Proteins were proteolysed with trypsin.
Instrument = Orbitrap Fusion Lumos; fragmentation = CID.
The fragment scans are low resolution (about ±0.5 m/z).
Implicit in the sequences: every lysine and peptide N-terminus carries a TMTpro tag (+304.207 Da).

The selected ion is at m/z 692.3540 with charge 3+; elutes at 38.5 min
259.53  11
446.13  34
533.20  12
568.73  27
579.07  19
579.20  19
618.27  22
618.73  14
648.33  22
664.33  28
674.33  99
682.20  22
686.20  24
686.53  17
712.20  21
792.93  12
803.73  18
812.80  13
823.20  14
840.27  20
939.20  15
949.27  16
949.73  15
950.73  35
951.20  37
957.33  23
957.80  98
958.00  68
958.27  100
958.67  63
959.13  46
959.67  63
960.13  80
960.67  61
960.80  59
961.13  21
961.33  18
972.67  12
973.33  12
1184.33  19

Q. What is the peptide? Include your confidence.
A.
#1 GRFPESSAVQSSSFER (99%)

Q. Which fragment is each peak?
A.
259.53,b2^2
446.13,b5^2
533.20,b7^2
568.73,b8^2
618.27,b9^2
648.33,b3-17 or y12-18^2
682.20,b10^2
686.53,prec-18^3
712.20,y6
812.80,b13^2
840.27,y7
951.20,b15^2
1184.33,y11

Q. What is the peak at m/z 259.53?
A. m/z 259.53 corresponds to b2^2, i.e. the first 2 residues (GR), charge 2+.

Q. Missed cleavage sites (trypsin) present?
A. Yes, 1: after R2.

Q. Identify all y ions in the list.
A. y6, y7 and y11.